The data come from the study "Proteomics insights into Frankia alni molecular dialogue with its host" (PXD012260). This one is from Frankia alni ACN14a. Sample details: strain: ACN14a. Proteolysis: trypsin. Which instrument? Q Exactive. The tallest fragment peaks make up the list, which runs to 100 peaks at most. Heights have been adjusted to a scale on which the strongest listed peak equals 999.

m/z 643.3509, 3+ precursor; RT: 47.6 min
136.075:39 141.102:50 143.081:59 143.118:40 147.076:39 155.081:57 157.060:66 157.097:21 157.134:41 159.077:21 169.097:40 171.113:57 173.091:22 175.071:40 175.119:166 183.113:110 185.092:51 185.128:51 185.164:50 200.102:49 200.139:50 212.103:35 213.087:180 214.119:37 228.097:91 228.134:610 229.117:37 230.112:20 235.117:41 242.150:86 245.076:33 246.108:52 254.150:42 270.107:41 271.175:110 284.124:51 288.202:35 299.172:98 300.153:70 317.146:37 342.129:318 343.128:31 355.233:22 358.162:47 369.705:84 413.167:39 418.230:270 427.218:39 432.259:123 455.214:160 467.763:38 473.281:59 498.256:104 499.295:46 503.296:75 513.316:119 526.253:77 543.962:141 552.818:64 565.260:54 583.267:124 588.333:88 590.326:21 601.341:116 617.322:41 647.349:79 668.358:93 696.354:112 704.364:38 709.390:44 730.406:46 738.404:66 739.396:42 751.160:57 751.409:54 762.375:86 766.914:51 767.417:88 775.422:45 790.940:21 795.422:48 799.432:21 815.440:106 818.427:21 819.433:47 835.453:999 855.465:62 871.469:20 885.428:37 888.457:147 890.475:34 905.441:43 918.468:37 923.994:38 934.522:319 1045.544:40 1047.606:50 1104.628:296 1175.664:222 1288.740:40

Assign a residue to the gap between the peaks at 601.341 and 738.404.
Taking the difference yields 137.063, in agreement with histidine (H), residue mass 137.059.

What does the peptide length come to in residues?
19 residues.

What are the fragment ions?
{"int. AP-CO": 141.102, "int. VA-CO": 143.118, "int. GV": 157.097, "int. LA-CO": 157.134, "int. AP": 169.097, "int. VA": 171.113, "y(1)": 175.119, "int. PD-CO": 185.092, "int. LA": 185.128, "int. QA": 200.102, "a(3)": 200.139, "int. PD": 213.087, "b(3)": 228.134, "int. PH": 235.117, "int. LAG": 242.150, "int. DE": 245.076, "y(2)-NH3": 271.175, "int. APD": 284.124, "y(2)": 288.202, "b(4)": 299.172, "int. PDE": 342.129, "int. LAGI": 355.233, "int. DEL": 358.162, "y(6)(2+)": 369.705, "int. APDE": 413.167, "y(7)(2+)": 418.230, "int. PDEL": 455.214, "y(8)(2+)": 467.763, "y(4)": 473.281, "int. PDELA": 526.253, "y(10)(2+)": 552.818, "y(11)(2+)": 588.333, "y(5)": 601.341, "y(6)": 738.404, "y(14)(2+)": 766.914, "y(14)(2+) iso1": 767.417, "y(15)(2+)": 815.440, "y(7)-NH3": 818.427, "y(7)": 835.453, "y(8)": 934.522, "y(9)": 1047.606, "y(10)": 1104.628, "y(11)": 1175.664, "y(12)": 1288.740}

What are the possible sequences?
{"AGVAPDELAGIVPHQANLR": 0.99}